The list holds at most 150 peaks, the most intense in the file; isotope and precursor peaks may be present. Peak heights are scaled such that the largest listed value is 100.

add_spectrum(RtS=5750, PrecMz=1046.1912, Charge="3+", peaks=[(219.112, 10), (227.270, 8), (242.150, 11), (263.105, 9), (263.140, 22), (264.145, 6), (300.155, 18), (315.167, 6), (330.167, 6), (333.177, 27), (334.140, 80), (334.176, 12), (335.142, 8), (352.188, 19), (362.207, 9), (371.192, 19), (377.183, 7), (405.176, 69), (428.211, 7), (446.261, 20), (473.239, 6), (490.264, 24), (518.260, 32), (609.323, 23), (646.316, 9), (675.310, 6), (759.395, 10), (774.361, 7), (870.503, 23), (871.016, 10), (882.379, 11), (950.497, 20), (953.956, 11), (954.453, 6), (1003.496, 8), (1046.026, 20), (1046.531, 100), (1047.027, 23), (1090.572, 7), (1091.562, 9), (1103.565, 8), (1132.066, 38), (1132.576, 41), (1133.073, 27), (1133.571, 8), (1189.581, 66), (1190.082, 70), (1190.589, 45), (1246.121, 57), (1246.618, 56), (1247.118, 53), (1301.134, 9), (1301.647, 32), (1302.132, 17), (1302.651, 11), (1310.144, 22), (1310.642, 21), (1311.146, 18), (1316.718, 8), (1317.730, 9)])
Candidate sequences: {"AFDALQIDGTVVIGEGERDEAPMLYIGEK": "99%"}
Modifications: none; Elemental formula: C138H218N34O47S; Theoretical neutral mass: 3135.5434 Da; Error: +2.7 ppm; Matched intensity: 73%; Protein: Fructose-1,6-bisphosphatase (glpX, Q1D3Z7); Protein positions: 43-71; Protein's organism: Myxococcus xanthus; Neutral mass: 3135.552 Da; Order not fixed by the main ion series: A1-F2, T10-V11, I13-A21, P22-L24, G27-K29
Identified fragments:
- 333.18: y(3)
- 446.26: y(4)
- 609.32: y(5)
- 950.50: y(8)
- 953.96: y(17)^2
- 1003.50: y(18)^2
- 1103.57: y(20)^2
- 1132.07: y(21)^2
- 1189.58: y(22)^2
- 1246.12: y(23)^2
- 1310.14: y(24)^2
- 219.11: b(2)
- 334.14: b(3)
- 405.18: b(4)
- 518.26: b(5)
- 646.32: b(6)
- 759.40: b(7)
- 315.17: y(3)-H2O
- 1301.13: y(24)-H2O^2
- 1301.65: y(24)-NH3^2
- 377.18: a(4)
- 490.26: a(5)
- 242.15: internal LQ
- 300.16: internal DAL
- 334.18: internal YIG
- 428.21: internal DALQ
- 335.14: b(3) isotope
- 954.45: y(17)^2 isotope
- 1132.58: y(21)^2 isotope
- 1133.07: y(21)^2 2nd isotope
- 1133.57: y(21)^2 3rd isotope
- 1190.08: y(22)^2 isotope
- 1190.59: y(22)^2 2nd isotope
- 1246.62: y(23)^2 isotope
- 1247.12: y(23)^2 2nd isotope
- 1310.64: y(24)^2 isotope
- 1311.15: y(24)^2 2nd isotope

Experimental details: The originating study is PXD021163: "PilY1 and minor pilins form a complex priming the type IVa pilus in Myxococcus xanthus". The sample derives from Myxococcus xanthus DK 1622. The sample: strain: DK1622 derivative. Proteins were cut into peptides with trypsin. The mass spectrometer was Q Exactive.